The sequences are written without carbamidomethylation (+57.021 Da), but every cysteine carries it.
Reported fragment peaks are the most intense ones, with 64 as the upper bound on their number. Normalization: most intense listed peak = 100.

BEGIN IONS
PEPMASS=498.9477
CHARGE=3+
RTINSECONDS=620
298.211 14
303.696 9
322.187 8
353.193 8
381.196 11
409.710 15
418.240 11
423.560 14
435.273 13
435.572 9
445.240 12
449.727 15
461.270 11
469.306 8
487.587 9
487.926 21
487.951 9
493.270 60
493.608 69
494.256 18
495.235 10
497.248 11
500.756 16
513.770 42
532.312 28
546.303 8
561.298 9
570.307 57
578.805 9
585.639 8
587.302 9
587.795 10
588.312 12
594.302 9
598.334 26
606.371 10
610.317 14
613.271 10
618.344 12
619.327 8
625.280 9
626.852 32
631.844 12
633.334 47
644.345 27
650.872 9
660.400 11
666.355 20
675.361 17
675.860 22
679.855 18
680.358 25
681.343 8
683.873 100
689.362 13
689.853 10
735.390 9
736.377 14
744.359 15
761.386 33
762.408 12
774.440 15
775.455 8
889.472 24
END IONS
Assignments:
  461.270 y(4)
  532.312 y(5) +A
  660.400 y(6) +K
  774.440 y(7) +N
  889.472 y(8) +D
  445.240 y(8)^2
  513.770 y(9)^2 +H
  570.307 y(10)^2 +I
  626.852 y(11)^2 +I
  683.873 y(12)^2 +N
  469.306 b(4)
  606.371 b(5) +H
  561.298 b(10)^2
  322.187 y(6)-NH3^2
  618.344 y(11)-NH3^2
  675.361 y(12)-NH3^2
  409.710 b(7)-NH3^2
  666.355 b(12)-NH3^2
  493.270 parent-NH3^3
  493.608 parent-NH3^3 13C
  675.860 y(12)-NH3^2 13C
Putative peptide: KNIIHDNKASNLK (very high)
Mods: none; Molecular formula: C64H111N21O20; Precursor error: -6.8 ppm; Bonds covered: 10 of 12; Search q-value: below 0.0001; Measured neutral mass: 1493.821 Da; Stretches of unproven order: N11-K13
Probably mixed in: HAILYHQSQKDR, charge 3, m/z 499.26; its peaks: y(3) 418.240, b(4) 435.273, b(5) 598.334, y(5) 633.334, b(6) 735.390, y(6) 761.386

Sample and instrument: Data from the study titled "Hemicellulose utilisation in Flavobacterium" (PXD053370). The sample was sourced from Flavobacterium sp. F52. The sample: strain: DSM2064 (UW101); material: whole cells; medium: minimal A medium with glucose. Digestion protease: trypsin. Source instrument: Orbitrap Fusion.